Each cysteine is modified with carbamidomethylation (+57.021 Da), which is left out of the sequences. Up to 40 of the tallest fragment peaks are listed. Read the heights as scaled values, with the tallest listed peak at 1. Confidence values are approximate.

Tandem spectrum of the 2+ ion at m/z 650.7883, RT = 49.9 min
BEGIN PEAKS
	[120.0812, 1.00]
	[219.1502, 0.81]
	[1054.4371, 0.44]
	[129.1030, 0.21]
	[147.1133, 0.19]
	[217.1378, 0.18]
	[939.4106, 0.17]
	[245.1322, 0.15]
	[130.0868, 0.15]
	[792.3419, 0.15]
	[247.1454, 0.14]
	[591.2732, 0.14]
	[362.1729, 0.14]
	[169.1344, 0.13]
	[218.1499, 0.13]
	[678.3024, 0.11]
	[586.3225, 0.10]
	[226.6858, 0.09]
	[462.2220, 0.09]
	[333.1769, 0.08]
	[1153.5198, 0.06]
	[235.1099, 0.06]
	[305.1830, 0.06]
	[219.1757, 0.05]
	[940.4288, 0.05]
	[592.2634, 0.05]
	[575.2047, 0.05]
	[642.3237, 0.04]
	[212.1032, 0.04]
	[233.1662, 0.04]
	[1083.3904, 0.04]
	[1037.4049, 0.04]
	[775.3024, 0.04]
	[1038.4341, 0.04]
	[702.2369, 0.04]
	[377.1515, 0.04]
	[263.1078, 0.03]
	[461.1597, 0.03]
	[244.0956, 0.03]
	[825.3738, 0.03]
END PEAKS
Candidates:
- FVDFNSEEDAK: 0.99
PTMs: none | Monoisotopic mass: 1299.5619 Da | Error: +0.1 ppm | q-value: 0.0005
Labelled peaks:
| m/z | ion |
|---|---|
| 120.0812 | imm. F |
| 129.1030 | y1-H2O |
| 130.0868 | y1-NH3 |
| 147.1133 | y1 |
| 218.1499 | y2 |
| 219.1502 | a2 |
| 247.1454 | b2 |
| 333.1769 | y3 |
| 362.1729 | b3 |
| 462.2220 | y4 |
| 678.3024 | y6 |
| 792.3419 | y7 |
| 939.4106 | y8 |
| 1037.4049 | y9-NH3 |
| 1054.4371 | y9 |

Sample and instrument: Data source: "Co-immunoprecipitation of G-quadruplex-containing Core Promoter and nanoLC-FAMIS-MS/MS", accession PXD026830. The sample under study is from Homo sapiens. Sample details: strain: HEK293T; material: nuclear extract; extract: pull-down with biotinylated G4-containing core promoter DNA; treatment: vehicle (DMSO). The proteins were cleaved with trypsin. Fragment spectra were generated by HCD and measured on Orbitrap Exploris 480.